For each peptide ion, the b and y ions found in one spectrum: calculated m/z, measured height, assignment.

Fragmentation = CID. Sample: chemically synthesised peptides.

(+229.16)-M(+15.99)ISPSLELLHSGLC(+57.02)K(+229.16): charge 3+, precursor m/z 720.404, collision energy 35
376.276 63 y_1
377.206 32 b_1
465.755 147 y_6++
490.290 32 b_2
522.297 21 y_7++
536.306 105 y_2
577.322 105 b_3
578.839 158 y_8++
643.360 32 y_9++
649.390 53 y_3
683.884 168 b_10++
699.902 999 y_10++
706.412 242 y_4
727.400 32 b_11++
743.418 21 y_11++
755.910 53 b_12++
761.406 21 b_5
791.945 21 y_12++
793.444 326 y_5
812.453 63 b_13++
835.461 32 y_13++
874.491 32 b_6
892.003 53 y_14++
930.503 137 y_6
1003.533 221 b_7
1043.587 21 y_7
1116.617 42 b_8
1229.701 116 b_9
1285.714 11 y_9

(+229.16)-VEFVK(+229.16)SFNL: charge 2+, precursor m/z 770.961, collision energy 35
329.239 90 b_1
458.281 160 b_2
531.342 190 b_5++
574.858 180 b_6++
605.350 100 b_3
606.845 20 y_8++
648.392 300 b_7++
704.418 150 b_4
705.413 999 b_8++
837.503 160 y_5
936.572 100 y_6
1061.676 20 b_5
1083.640 170 y_7
1212.683 210 y_8

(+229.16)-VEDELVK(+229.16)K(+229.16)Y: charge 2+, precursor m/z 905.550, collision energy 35
329.239 60 b_1
458.281 120 b_2
498.336 20 y_4++
539.339 130 y_2
554.878 60 y_5++
573.308 500 b_3
619.400 460 y_6++
636.384 60 b_7++
676.913 100 y_7++
702.351 200 b_4
741.434 70 y_8++
815.435 999 b_5
914.503 90 b_6
995.665 130 y_4
1108.749 150 y_5
1237.792 490 y_6
1271.761 120 b_7
1352.819 120 y_7
1481.862 130 y_8